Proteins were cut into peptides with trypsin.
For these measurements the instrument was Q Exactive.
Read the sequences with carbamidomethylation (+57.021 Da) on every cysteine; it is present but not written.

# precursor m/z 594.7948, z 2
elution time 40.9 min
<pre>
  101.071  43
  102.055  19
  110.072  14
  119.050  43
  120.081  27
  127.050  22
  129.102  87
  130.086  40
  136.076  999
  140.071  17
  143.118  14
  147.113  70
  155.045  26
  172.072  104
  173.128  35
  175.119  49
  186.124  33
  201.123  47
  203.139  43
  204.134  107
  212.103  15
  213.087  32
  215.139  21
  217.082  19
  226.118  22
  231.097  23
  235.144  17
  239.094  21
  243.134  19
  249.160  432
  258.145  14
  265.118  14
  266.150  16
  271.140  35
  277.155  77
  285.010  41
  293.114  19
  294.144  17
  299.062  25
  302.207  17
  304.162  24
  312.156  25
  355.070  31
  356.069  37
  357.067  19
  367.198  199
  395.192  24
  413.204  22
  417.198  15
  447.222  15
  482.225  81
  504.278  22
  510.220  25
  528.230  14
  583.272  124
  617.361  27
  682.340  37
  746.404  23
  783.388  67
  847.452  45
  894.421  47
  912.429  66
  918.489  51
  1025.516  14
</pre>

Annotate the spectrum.
y1-H2O	129.102
y1-NH3	130.086
immonium Y	136.076
y1	147.113
TV-CO internal	173.128
y2-H2O	186.124
TV internal	201.123
y2	204.134
Q[Deamidated]T-H2O internal	213.087
LQ[Deamidated]-CO internal	215.139
TD internal	217.082
Q[Deamidated]T internal	231.097
LQ[Deamidated] internal	243.134
a2	249.160
b2	277.155
y3	367.198
TVTD internal	417.198
y4	482.225
y5	583.272
y6	682.340
y7	783.388
y8-H2O	894.421
y8	912.429
y9	1025.516

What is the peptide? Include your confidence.
YLQ[Deamidated]TVTDYGK
How sure: near certain

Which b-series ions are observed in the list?
b2.

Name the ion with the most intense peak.
At m/z 136.076 the ion is immonium Y, which denotes the immonium ion of tyrosine.

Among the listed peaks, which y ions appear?
y1, y2, y3, y4, y5, y6, y7, y8 and y9.

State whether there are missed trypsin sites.
No site was missed.